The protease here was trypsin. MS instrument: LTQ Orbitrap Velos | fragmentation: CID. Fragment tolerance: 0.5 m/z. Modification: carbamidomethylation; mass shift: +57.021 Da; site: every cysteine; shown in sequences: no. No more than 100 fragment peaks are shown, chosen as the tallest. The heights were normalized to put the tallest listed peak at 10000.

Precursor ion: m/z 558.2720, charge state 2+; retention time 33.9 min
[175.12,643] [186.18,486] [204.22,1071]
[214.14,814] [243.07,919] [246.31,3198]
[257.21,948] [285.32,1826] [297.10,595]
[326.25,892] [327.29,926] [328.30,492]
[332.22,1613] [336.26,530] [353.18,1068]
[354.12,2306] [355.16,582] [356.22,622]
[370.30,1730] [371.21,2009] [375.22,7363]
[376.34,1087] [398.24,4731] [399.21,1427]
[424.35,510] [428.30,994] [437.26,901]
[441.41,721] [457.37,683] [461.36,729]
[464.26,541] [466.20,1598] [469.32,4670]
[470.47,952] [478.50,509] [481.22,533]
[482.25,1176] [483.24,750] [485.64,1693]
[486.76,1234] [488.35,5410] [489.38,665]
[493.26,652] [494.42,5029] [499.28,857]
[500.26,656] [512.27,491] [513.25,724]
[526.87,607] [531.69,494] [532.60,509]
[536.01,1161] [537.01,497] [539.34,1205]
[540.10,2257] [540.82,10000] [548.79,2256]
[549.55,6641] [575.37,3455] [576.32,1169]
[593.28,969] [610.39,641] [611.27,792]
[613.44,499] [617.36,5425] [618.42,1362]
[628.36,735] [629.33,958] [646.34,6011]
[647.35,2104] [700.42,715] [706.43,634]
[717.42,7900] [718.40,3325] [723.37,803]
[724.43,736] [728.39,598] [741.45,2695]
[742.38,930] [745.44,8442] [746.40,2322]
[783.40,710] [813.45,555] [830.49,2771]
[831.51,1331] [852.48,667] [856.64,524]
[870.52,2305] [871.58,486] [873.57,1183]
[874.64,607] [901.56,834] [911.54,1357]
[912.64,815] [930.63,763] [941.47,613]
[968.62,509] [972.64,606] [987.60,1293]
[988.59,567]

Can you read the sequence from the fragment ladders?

The precursor is at m/z 558.2720, its charge is 2+, and its neutral mass is 1114.529 Da.

We read the y series from the C-terminus, starting from water plus a proton (19.018):
y1 175.12: +156.10 = R
y2 246.31: +71.19 = A
y3 375.22: +128.91 = E
y4 488.35: +113.13 = L/I
y5 617.36: +129.01 = E
y6 745.44: +128.08 = K/Q
y7 873.57: +128.13 = K/Q
y8 930.63: +57.06 = G
y9 987.60: +56.97 = G
Remainder from the last y ion to MH+: 127.94 = possibly K/Q, or A + G

b ladder from the N-terminus, baseline proton = 1.007:
b(n) 186.18: +185.17 = possibly A + N, or G + K/Q
b(n) 243.07: +56.89 = G
b(n) 371.21: +128.14 = K/Q
b(n) 499.28: +128.07 = K/Q
b(n) 628.36: +129.08 = E
b(n) 741.45: +113.09 = L/I
b(n) 870.52: +129.07 = E
b(n) 941.47: +70.95 = A
Whole peptide (MH+, less water) minus the last b ion: 156.06 = R

That gives [gap 127.94]GG(K/Q)(K/Q)ELEAR; these steps do not settle the rest. L is written for L/I.

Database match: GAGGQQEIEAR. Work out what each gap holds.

GA weighs 128.059, for the gap of 127.94.
The whole peptide comes to 1114.537 Da, against 1114.529 measured.

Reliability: very strong, 99%
Ion assignments:
  175.12 y1
  246.31 y2
  375.22 y3
  488.35 y4
  617.36 y5
  745.44 y6
  873.57 y7
  437.26 y7(2+)
  930.63 y8
  987.60 y9
  494.42 y9(2+)
  186.18 b3
  243.07 b4
  371.21 b5
  499.28 b6
  628.36 b7
  741.45 b8
  870.52 b9
  941.47 b10
  728.39 y6-NH3
  353.18 b5-H2O
  354.12 b5-NH3
  481.22 b6-H2O
  482.25 b6-NH3
  610.39 b7-H2O
  611.27 b7-NH3
  723.37 b8-H2O
  852.48 b9-H2O
  549.55 prec-H2O(2+)
  355.16 b5-NH3 iso1
  376.34 y3 iso1
  489.38 y4 iso1
  618.42 y5 iso1
  742.38 b8 iso1
  746.40 y6 iso1
  871.58 b9 iso1
  874.64 y7 iso1
  988.59 y9 iso1